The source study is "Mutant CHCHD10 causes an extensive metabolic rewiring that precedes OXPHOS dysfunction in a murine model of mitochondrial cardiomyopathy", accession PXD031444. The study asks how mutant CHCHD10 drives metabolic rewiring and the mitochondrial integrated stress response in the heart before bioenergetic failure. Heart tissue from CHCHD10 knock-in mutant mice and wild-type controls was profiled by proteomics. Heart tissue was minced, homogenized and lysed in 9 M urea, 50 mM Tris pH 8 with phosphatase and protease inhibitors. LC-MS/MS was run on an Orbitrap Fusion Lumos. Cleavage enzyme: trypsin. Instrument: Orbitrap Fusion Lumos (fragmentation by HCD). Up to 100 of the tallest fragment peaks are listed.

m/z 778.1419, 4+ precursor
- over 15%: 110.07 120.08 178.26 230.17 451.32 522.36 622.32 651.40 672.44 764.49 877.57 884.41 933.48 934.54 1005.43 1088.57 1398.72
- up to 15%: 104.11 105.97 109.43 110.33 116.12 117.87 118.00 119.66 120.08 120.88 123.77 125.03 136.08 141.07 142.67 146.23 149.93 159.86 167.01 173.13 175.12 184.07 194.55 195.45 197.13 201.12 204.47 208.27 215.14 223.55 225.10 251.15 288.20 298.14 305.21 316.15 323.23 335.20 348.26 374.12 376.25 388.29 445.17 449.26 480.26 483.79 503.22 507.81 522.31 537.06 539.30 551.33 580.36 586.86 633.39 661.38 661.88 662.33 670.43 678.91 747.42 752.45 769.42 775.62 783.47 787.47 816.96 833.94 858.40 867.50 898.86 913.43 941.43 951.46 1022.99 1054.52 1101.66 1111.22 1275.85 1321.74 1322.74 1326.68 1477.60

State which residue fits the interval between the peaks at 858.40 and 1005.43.
The residue matching the gap of 147.03 is methionine (M) with oxidation, residue mass 147.04.

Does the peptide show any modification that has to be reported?
Yes, record oxidation on M9 and a TMTpro tag on K25.

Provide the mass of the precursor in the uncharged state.
Subtract 1.00728 from the m/z and multiply the result by 4: 3108.538 Da.

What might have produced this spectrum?
LSDVDRDGM[Oxidation]LDDEEFALASHLIEAK[TMTpro]
Confidence: high, 99%

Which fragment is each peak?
[(451.32, "y1"), (764.49, "y4"), (651.40, "y3"), (522.36, "y2"), (877.57, "y5"), (110.07, "Imm-H"), (120.08, "Imm-F"), (1005.43, "b9"), (678.91, "y10^2+"), (1054.52, "b10-64"), (816.96, "y12^2+"), (941.43, "b9-64"), (305.21, "intact tag"), (173.13, "a2"), (201.12, "b2"), (1101.66, "y7"), (551.33, "y7^2+"), (633.39, "y3-18"), (858.40, "b8"), (298.14, "b3-18"), (752.45, "y11^2+"), (316.15, "b3"), (1477.60, "b13"), (586.86, "y8^2+"), (507.81, "y6^2+"), (503.22, "b9^2+"), (374.12, "int DEE")]